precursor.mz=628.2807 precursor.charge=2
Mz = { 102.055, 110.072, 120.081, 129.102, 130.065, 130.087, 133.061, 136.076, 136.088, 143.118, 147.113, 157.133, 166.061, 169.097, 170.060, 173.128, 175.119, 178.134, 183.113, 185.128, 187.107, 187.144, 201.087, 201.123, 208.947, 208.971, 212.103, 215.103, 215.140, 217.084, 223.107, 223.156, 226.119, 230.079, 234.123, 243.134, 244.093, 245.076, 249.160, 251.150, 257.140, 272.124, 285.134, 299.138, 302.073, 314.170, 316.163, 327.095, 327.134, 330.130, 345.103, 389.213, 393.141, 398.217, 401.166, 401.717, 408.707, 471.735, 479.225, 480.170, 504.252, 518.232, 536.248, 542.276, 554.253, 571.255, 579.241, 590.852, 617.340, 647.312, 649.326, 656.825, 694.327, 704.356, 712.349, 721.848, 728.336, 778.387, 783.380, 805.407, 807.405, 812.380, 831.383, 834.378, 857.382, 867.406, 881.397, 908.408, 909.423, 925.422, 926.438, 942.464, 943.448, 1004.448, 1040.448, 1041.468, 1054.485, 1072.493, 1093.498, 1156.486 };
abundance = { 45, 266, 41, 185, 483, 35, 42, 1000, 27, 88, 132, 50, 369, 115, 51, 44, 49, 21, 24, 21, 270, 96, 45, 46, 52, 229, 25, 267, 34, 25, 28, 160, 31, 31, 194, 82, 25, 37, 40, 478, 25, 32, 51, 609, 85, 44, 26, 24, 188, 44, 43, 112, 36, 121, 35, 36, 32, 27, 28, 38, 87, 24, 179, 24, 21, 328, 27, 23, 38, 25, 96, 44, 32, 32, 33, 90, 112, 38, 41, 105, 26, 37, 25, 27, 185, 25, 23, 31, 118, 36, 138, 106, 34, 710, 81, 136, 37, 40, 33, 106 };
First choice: VDDGGYIGGGW[+31.9898]K
Certainty: 0.80
Fragment matches: y1-H2O = 129.102, y1-NH3 = 130.087, Y immonium = 136.076, y1 = 147.113, a2 = 187.107, b2 = 215.103, int DGG = 230.079, b3 = 330.130, int DDGG = 345.103, int DGGY = 393.141, y4 = 479.225, y5 = 536.248, y6 = 649.326, y7 = 812.380, b9 = 834.378, y9-NH3 = 909.423, y9 = 926.438, y10 = 1041.468, y11 = 1156.486

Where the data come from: The sample material stems from Arabidopsis thaliana. Sample details: strain: Columbia-0; genotype: wild type. The enzyme used for digestion was trypsin. Which instrument and fragmentation? Q Exactive HF and HCD.